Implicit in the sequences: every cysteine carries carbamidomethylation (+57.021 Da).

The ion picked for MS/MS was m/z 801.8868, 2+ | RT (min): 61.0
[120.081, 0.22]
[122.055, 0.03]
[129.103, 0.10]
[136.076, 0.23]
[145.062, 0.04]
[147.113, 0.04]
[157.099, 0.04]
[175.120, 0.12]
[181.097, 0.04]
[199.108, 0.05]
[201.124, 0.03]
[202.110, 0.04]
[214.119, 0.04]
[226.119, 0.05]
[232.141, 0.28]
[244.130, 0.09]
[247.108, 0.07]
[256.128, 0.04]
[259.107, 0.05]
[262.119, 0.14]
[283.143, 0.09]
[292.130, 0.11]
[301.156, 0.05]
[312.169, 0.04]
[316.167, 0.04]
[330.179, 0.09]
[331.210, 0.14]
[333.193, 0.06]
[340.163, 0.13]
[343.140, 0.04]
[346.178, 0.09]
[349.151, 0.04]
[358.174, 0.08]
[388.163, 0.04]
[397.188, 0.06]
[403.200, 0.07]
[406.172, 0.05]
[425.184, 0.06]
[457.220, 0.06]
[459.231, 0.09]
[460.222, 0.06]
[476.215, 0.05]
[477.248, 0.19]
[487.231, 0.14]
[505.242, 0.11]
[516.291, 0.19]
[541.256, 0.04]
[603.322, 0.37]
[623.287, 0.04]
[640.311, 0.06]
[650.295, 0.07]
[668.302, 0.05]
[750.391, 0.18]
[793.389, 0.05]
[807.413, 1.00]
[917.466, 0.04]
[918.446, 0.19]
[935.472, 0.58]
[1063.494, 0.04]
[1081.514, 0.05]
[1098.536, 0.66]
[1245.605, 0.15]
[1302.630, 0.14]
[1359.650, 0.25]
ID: SGVGGFYQGFSGQVGR (high)
Mods: none
Elemental formula: C71H103N21O22
Calculated mass: 1601.7587 Da
Mass error: +0.2 ppm
Bonds covered: 13 of 15
From protein: Mitochondrial carrier protein, putative (Esi_0023_0186, D8LJ20)
Measured neutral mass: 1601.759 Da
Fragment matches: immonium F 120.081, int GV-28 129.103, immonium Y 136.076, b2 145.062, int GV 157.099, y1 175.120, int GVG 214.119, b3-18 226.119, y2 232.141, b3 244.130, int GGF 262.119, b4-18 283.143, int YQ 292.130, a5 330.179, y3 331.210, b5-18 340.163, int YQG 349.151, b5 358.174, int GGFY 425.184, y9-18(2+) 459.231, a6 477.248, b6-18 487.231, b6 505.242, y5 516.291, y10-17(2+) 541.256, y6 603.322, a7 640.311, b7-18 650.295, b7 668.302, y7 750.391, y8 807.413, y9-18 917.466, y9-17 918.446, y9 935.472, y10-17 1081.514, y10 1098.536, y11 1245.605, y12 1302.630, y13 1359.650

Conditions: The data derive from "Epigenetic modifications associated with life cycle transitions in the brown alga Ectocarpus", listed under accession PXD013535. Material from Ectocarpus siliculosus was analysed. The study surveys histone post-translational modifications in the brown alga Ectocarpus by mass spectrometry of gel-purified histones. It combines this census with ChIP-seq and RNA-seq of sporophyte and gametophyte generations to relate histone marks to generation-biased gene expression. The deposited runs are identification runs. Experimental condition: strain: Ec32; material: histones from isolated nuclei; extract: acid-extracted histones, SDS-PAGE gel band, protease digest. Peptides were generated by digestion with trypsin. Instrument and fragmentation method: Q Exactive HF-X, HCD.